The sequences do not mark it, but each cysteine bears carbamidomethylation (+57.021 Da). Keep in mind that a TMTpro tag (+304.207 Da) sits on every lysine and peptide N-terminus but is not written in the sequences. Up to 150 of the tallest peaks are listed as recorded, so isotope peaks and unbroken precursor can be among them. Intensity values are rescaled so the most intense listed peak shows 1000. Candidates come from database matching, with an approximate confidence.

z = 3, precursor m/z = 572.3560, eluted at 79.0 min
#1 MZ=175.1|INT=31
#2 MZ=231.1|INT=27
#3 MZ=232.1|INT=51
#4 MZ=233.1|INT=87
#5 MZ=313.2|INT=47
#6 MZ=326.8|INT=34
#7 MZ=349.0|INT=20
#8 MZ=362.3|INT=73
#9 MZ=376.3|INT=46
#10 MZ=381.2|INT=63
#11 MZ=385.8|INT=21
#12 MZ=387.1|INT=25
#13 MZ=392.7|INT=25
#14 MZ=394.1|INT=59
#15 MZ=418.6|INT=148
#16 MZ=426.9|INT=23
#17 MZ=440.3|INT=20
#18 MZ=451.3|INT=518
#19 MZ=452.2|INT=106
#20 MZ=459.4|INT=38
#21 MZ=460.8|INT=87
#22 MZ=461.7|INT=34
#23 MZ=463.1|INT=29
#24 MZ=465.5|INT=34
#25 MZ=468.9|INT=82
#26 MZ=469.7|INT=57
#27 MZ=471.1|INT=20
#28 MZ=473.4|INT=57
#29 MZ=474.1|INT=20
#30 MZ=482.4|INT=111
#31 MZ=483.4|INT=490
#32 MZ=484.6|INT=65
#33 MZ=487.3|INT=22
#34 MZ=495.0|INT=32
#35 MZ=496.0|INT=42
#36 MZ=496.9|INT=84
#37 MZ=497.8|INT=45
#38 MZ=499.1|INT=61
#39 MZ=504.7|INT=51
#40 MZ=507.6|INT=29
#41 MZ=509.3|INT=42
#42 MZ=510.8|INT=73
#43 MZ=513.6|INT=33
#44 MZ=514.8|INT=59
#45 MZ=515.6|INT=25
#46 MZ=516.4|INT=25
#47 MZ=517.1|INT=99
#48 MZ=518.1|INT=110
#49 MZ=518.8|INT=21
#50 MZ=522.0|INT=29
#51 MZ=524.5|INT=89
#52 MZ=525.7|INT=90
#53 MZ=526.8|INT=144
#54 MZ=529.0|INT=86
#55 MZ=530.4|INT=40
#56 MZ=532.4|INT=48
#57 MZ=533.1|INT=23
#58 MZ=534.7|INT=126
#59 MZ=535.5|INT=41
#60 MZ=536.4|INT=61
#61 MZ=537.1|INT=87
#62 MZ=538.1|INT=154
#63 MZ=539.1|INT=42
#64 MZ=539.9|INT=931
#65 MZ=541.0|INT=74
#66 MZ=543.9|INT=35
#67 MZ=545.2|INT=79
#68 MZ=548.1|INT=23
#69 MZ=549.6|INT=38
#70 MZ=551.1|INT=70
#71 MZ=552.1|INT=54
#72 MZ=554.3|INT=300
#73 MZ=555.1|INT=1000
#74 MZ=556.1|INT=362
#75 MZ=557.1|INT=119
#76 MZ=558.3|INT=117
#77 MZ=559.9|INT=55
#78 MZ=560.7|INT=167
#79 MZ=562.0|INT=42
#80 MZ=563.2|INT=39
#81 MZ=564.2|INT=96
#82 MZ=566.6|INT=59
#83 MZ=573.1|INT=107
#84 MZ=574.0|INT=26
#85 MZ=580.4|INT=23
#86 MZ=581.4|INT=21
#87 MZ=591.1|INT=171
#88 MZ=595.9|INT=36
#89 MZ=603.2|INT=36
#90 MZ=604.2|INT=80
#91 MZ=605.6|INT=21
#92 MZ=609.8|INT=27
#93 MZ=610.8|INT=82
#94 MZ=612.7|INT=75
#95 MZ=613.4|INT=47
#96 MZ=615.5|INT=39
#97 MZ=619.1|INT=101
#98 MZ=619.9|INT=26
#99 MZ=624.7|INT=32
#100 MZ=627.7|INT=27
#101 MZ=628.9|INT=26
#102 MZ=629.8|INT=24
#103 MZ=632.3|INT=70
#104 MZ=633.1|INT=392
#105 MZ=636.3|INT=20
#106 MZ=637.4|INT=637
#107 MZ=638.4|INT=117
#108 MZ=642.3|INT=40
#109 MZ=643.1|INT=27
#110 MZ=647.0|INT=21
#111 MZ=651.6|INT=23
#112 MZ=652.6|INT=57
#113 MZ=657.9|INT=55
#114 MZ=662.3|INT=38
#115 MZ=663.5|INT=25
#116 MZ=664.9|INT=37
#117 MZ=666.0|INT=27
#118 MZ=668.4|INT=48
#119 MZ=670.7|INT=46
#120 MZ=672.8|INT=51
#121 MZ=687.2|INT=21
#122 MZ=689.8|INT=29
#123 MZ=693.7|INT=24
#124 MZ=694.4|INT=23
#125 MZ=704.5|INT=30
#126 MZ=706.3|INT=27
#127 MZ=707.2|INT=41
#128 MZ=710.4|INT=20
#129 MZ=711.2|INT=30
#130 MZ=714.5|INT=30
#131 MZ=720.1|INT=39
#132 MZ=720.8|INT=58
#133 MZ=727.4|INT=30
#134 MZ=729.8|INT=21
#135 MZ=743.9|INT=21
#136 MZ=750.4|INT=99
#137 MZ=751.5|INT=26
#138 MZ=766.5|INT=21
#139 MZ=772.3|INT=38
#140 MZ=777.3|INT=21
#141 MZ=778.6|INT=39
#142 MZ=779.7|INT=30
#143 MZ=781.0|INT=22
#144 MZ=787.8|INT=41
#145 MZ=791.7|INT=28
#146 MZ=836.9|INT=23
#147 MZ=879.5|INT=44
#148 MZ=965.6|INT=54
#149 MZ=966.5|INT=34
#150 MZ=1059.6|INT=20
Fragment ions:
y1 +K 451.3
y3 +LW 750.4
y4 +E 879.5
y5++ +L 496.9
b2 +HL 555.1
b5++ +PAL 418.6
b6++ +E 483.4
b7++ +L 539.9
b8++ +W 633.1
y2 or y8++ 637.4
y1 13C 452.2
b2 13C 556.1
y3 13C 751.5
Candidate sequences:
1. HLPALELWK, probability 0.99
Monoisotopic mass: 1714.0427 Da
Error: +2.0 ppm
Intensity explained: 41%
Bonds covered: 6 of 8
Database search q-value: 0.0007
Organism: Homo sapiens
Observed mass: 1714.046 Da
Order not fixed by the main ion series: H1-L2, P3-A4

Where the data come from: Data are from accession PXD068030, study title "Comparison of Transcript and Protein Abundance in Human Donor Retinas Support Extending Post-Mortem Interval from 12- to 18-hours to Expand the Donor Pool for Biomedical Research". Sample organism: Homo sapiens. Conditions of this sample: material: retina (macular punch inferior to fovea); mixed in multiplex: post-mortem interval 12 h and 18 h, 7 donors; fraction: high pH fraction 90% acetonitrile. The proteins were cleaved with trypsin. MS/MS on Orbitrap Eclipse, fragmentation by CID. Fragment masses are of low resolution, good to about 0.5 m/z.